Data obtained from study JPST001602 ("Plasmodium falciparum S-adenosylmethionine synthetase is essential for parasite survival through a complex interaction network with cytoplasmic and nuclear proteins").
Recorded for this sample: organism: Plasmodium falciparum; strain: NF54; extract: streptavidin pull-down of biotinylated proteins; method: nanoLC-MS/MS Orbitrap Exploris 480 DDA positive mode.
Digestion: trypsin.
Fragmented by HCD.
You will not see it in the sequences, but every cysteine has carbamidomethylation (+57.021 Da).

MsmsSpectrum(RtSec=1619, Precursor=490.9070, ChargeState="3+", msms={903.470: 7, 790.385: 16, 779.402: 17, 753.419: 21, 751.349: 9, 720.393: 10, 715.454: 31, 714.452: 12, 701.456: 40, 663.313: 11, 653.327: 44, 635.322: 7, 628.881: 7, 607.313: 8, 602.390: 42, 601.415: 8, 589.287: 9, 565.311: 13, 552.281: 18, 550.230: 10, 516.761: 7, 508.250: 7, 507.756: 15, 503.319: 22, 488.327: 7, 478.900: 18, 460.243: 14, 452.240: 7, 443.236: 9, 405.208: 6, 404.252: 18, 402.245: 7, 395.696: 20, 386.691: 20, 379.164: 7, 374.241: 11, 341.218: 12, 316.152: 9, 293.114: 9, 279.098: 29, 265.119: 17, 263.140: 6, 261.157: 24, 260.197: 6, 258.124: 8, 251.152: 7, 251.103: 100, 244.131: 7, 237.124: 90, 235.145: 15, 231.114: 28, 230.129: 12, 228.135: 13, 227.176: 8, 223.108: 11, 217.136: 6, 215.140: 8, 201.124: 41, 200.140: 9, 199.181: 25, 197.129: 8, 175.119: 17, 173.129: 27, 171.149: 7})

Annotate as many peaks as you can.
y1 = 175.119 | b2-H2O = 258.124 | y6-H2O^2+ = 386.691 | y6^2+ = 395.696 | y3 = 405.208 | y7-H2O^2+ = 443.236 | y7^2+ = 452.240 | y8-H2O^2+ = 507.756 | y8-NH3^2+ = 508.250 | y8^2+ = 516.761 | b4-H2O = 550.230 | y4 = 552.281 | y9-H2O^2+ = 589.287 | y5-H2O = 635.322 | y5 = 653.327 | b5-H2O = 663.313 | y6 = 790.385 | y7 = 903.470

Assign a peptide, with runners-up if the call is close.
QFYELHTFTER
Confidence in the match: 99%
Probably mixed in: DYVVVSGLK (2+), giving y2 = 260.197 | b2 = 279.098 | y4 = 404.252 | y5 = 503.319 | y6 = 602.390 | y7 = 701.456